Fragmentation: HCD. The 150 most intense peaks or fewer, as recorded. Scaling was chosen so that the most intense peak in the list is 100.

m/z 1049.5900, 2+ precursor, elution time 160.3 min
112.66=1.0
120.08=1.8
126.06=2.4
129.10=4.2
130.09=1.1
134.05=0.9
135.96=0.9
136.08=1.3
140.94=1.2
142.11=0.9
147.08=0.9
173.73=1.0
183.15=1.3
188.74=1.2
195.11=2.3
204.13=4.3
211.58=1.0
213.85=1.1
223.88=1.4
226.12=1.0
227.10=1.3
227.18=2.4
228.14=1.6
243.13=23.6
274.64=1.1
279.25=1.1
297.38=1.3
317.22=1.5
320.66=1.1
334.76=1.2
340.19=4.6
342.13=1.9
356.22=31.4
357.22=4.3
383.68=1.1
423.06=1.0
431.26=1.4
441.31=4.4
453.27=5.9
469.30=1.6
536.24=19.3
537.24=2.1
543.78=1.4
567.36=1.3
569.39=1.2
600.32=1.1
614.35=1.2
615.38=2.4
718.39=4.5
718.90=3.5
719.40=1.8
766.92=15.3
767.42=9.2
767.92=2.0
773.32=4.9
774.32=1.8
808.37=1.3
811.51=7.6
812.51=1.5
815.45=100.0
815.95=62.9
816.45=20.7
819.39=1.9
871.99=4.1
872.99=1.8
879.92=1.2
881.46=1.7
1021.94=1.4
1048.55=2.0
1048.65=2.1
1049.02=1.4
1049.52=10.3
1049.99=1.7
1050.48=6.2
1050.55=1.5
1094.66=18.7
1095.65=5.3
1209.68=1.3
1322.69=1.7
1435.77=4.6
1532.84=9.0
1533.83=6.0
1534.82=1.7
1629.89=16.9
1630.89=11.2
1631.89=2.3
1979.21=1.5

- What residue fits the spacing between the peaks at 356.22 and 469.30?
  The residue matching the gap of 113.08 is leucine or isoleucine (L/I), residue mass 113.08.

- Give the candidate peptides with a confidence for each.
  #1 LEILPPPEDPSVPVALNIGK [99%]

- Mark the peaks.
  129.10 = y1-H2O; 130.09 = y1-NH3; 195.11 = int(PP); 204.13 = y2; 227.10 = int(PE); 227.18 = int(IL); 228.14 = int(LN); 243.13 = b2; 317.22 = y3; 342.13 = int(PED); 356.22 = b3; 357.22 = b3 13C; 431.26 = y4; 441.31 = a4; 453.27 = int(EILP); 469.30 = b4; 536.24 = int(PPPED); 537.24 = int(PPPED) 13C; 615.38 = y6; 718.39 = y14++; 718.90 = y14++ 13C; 719.40 = y14++ 13C2; 766.92 = y15++; 767.42 = y15++ 13C; 767.92 = y15++ 13C2; 811.51 = y8; 812.51 = y8 13C; 815.45 = y16++; 815.95 = y16++ 13C; 816.45 = y16++ 13C2; 871.99 = y17++; 1094.66 = y11; 1095.65 = y11 13C; 1209.68 = y12; 1435.77 = y14; 1532.84 = y15; 1629.89 = y16; 1630.89 = y16 13C; 1631.89 = y16 13C2

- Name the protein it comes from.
  ATP-dependent RNA helicase A (DHX9, Q08211), residues 295 to 314.

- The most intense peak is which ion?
  m/z 815.45, ion y16++, the last 16 residues (PPPEDPSVPVALNIGK), charge 2+.

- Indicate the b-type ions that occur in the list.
  b2, b3 and b4.